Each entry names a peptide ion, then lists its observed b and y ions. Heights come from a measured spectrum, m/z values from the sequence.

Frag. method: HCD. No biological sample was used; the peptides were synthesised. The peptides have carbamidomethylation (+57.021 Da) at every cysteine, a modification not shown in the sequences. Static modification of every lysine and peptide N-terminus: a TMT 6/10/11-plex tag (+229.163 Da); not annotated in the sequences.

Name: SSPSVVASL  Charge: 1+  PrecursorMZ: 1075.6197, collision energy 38
219.134	4	y2
317.202	53	b1
404.234	79	b2
501.287	3	b3
588.319	97	b4
672.393	2	y7
687.387	100	b5
786.456	55	b6
857.493	20	b7
944.525	6	b8

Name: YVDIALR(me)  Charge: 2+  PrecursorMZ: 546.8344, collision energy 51
189.135	68	y1
302.219	3	y2
373.256	4	y3
393.234	30	b1
486.340	20	y4
492.302	13	b2
601.367	2	y5
607.329	100	b3
700.435	1	y6
720.413	9	b4
791.450	2	b5

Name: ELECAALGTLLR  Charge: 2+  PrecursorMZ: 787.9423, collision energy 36
175.119	100	y1
288.203	8	y2
359.213	86	b1
401.287	6	y3
472.297	30	b2
502.335	5	y4
559.356	16	y5
601.339	40	b3
672.440	14	y6
743.477	18	y7
761.370	25	b4
814.515	16	y8
832.407	38	b5
903.444	75	b6
974.545	38	y9
1016.528	28	b7
1073.550	18	b8
1103.588	31	y10
1174.598	20	b9
1216.672	44	y11
1287.682	8	b10
1400.766	17	b11

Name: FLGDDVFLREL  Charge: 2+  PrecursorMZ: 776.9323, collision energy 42
132.102	2	y1
377.239	59	b1
417.246	15	y3
490.323	19	b2
530.330	7	y4
547.344	6	b3
646.864	5	b9^2+
662.371	24	b4
677.398	7	y5
711.385	1	b10^2+
776.466	50	y6
777.398	100	b5
876.466	36	b6
891.493	24	y7
1006.520	2	y8
1023.535	16	b7
1063.542	13	y9
1136.619	3	b8
1176.626	9	y10

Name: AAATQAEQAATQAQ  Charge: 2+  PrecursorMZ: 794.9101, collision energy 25
147.076	3	y1
218.114	7	y2
346.172	17	y3
443.282	10	b3
447.220	17	y4
518.257	7	y5
544.329	17	b4
672.388	50	b5
743.425	53	b6
872.468	77	b7
1000.526	70	b8
1071.563	77	b9
1142.600	100	b10
1243.648	43	b11

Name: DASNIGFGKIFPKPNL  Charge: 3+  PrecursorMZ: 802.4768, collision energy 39
246.145	10	y2
343.198	31	y3
345.197	81	b1
416.234	35	b2
503.266	26	b3
617.309	79	b4
674.885	100	b9^2+
700.456	18	y4
707.963	8	y8^2+
730.393	39	b5
731.427	58	b10^2+
736.474	15	y9^2+
787.415	34	b6
797.508	75	y5
804.961	46	b11^2+
838.519	19	y11^2+
934.483	20	b7
944.577	39	y6
991.505	15	b8
1031.117	7	y15^2+
1032.116	6	b13^2+
1057.661	7	y7
1348.763	10	b9
1608.915	5	b11

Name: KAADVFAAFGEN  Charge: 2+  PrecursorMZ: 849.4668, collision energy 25
133.061	25	y1
262.103	12	y2
319.125	21	y3
466.193	43	y4
537.230	17	y5
545.837	15	b6^2+
581.355	41	b7^2+
608.267	5	y6
616.874	100	b8^2+
690.408	45	b9^2+
718.919	23	b10^2+
755.336	7	y7
783.440	37	b11^2+
943.598	24	b5
1090.666	9	b6
1161.703	10	b7
1232.740	12	b8

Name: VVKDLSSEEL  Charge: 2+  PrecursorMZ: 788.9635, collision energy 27
261.145	2	y2
329.239	16	b1
428.307	7	b2
507.342	19	b5^2+
550.858	20	b6^2+
594.374	13	b7^2+
658.895	56	b8^2+
677.335	3	y6
723.416	100	b9^2+
785.565	2	b3
900.592	6	b4
1013.676	2	b5
1100.708	2	b6
1149.620	3	y8
1187.740	1	b7
1248.688	5	y9

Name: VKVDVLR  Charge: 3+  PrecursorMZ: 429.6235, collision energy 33
175.119	38	y1
288.203	1	y2
329.239	3	b1
343.752	6	b2^2+
387.271	27	y3
393.286	4	b3^2+
450.800	100	b4^2+
479.816	8	y6^2+
500.334	28	b5^2+
502.298	2	y4
556.876	15	b6^2+
601.367	1	y5

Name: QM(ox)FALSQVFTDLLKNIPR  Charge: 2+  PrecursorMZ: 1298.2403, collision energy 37
175.119	7	y1
272.172	29	y2
358.229	63	b1
385.256	9	y3
499.299	15	y4
505.264	16	b2
652.333	16	b3
723.370	24	b4
772.972	3	y11^2+
836.454	20	b5
837.001	4	y12^2+
856.557	16	y5
880.517	7	y13^2+
923.486	8	b6
937.059	4	y14^2+
969.641	8	y6
972.578	4	y15^2+
1046.112	5	y16^2+
1049.095	3	b14^2+
1051.544	8	b7
1082.725	100	y7
1106.116	9	b15^2+
1119.630	3	y17^2+
1150.613	8	b8
1162.658	8	b16^2+
1197.752	17	y8
1445.868	37	y10
1513.756	7	b11
1544.936	19	y11
1672.995	12	y12
1760.027	27	y13
1873.111	11	y14
1944.148	7	y15

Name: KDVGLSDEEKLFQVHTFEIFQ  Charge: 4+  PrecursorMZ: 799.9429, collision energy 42
147.076	24	y1
294.145	18	y2
351.731	27	b2^2+
401.265	4	b3^2+
429.776	6	b4^2+
486.318	8	b5^2+
529.834	5	b6^2+
587.348	22	b7^2+
587.428	2	b1
597.015	37	b10^3+
634.710	52	b11^3+
651.869	10	b8^2+
683.733	34	b12^3+
702.455	5	b2
716.390	6	b9^2+
726.419	100	b13^3+
759.442	44	b14^3+
805.128	3	b15^3+
895.019	7	b10^2+
951.561	5	b11^2+
1025.095	9	b12^2+
1089.125	17	b13^2+
1138.659	7	b14^2+
1173.688	4	b7